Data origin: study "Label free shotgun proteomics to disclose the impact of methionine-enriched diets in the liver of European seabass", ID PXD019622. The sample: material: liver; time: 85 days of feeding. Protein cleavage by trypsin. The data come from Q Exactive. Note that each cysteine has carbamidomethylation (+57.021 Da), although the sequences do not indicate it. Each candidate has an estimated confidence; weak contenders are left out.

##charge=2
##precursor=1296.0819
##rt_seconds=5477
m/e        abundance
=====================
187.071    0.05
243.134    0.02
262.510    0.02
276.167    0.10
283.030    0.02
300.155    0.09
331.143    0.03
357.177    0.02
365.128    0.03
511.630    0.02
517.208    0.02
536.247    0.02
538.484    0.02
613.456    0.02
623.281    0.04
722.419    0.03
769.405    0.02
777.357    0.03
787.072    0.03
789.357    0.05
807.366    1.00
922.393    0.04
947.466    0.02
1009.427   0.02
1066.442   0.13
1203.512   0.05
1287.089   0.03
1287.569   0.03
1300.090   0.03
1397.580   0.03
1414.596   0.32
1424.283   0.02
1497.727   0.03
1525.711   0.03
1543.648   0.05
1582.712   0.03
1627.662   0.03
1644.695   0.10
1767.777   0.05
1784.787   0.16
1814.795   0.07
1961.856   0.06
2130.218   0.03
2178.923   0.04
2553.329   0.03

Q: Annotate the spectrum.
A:
mz,ion
276.167,y2 +TR
536.247,y4 +ME
623.281,y5 +S
807.366,y7 +PS
922.393,y8 +D
1009.427,y9 +S
1066.442,y10 +G
1203.512,y11 +H
1414.596,y13 +PN
1543.648,y14 +E
1644.695,y15 +T
1814.795,y17 +GL
1961.856,y18 +F
2178.923,y20 +GC
187.071,b2 +GE
300.155,b3 +I
777.357,b7
947.466,b9 +GL
1525.711,b14
1582.712,b15 +G
1784.787,b17 +SD
789.357,y7-H2O
1397.580,y13-NH3
1627.662,y15-NH3
1767.777,b17-NH3
1287.089,precursor-H2O^2
1287.569,precursor-NH3^2
243.134,int. EI
331.143,int. LGC
365.128,int. GCF

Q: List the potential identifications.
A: GEILGCFGLTEPNHGSDPSSMETR 0.99

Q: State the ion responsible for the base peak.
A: The annotation at m/z 807.366 is y7, which stands for the last 7 residues (PSSMETR), charge 1+.

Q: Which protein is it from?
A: Glutaryl-CoA dehydrogenase, mitochondrial (LOC127355965, A0A8C4NQ09), residues 173 to 196.